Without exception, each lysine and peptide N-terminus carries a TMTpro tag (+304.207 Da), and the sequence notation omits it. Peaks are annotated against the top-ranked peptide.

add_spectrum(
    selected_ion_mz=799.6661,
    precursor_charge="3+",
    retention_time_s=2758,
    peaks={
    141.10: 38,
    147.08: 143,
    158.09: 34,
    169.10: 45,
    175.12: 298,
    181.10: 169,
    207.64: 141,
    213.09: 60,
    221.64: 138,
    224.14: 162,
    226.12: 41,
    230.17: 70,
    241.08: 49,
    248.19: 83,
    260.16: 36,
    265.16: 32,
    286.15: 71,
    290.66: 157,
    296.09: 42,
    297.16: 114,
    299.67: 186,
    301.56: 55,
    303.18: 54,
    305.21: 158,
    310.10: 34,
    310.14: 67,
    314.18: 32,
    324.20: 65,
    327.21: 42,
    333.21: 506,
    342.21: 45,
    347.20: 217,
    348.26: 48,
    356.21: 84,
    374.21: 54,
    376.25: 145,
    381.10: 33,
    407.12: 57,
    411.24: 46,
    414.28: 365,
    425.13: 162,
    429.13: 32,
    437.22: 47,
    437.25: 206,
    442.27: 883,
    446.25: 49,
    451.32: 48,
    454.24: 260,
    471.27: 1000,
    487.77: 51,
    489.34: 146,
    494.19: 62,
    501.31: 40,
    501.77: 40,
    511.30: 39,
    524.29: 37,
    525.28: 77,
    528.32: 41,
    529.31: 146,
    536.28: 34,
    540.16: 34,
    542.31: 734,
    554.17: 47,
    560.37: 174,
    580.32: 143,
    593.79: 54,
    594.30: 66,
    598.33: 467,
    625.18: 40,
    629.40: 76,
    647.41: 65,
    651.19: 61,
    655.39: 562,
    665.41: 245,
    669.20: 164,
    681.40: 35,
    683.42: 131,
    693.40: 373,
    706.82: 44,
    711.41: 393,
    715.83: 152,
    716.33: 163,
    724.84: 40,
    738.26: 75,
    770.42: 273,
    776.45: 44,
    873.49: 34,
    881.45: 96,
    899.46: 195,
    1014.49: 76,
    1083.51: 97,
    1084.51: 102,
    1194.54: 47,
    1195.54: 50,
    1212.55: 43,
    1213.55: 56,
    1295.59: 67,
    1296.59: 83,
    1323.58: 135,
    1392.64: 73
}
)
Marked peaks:
- 175.12: y1 +R
- 303.18: y2 +Q
- 374.21: y3 +A
- 471.27: y4 +P
- 542.31: y5 +A
- 655.39: y6 +I
- 770.42: y7 +D
- 899.46: y8 +E
- 1014.49: y9 +D
- 442.27: b1 +H
- 221.64: b1^2
- 529.31: b2 +S
- 265.16: b2^2
- 158.09: y1-NH3
- 286.15: y2-NH3
- 454.24: y4-NH3
- 525.28: y5-NH3
- 881.45: y8-H2O
- 1083.51: y10-H3PO4
- 1212.55: y11-H3PO4
- 511.30: b2-H2O
- 598.33: b3-H3PO4
- 299.67: b3-H3PO4^2
- 711.41: b4-H3PO4
- 356.21: b4-H3PO4^2
- 414.28: a1
- 501.31: a2
- 141.10: internal-AP-CO
- 169.10: internal-AP
- 297.16: internal-PAQ
- 305.21: intact tag
- 1084.51: y10-H3PO4 M+1
- 1213.55: y11-H3PO4 M+1
Candidate sequences:
- HSS(ph)LPT(ph)ES(ph)DEDIAPAQR, probability 0.99
Mods: phosphorylation on S3, phosphorylation on T6 and phosphorylation on S8
Chemical formula: C84[13C]7H149N24[15N]2O43P3
Mass error: +4.4 ppm
Explained intensity: 54%
Taxon: Mus musculus
Residues whose order the peaks leave open: S3-S8

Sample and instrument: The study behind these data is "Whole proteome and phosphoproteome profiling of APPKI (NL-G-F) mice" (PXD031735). The origin of the sample is Mus musculus. The sample: material: brain. The proteins had been digested by trypsin. Fragment spectra were generated by HCD and measured on Q Exactive HF.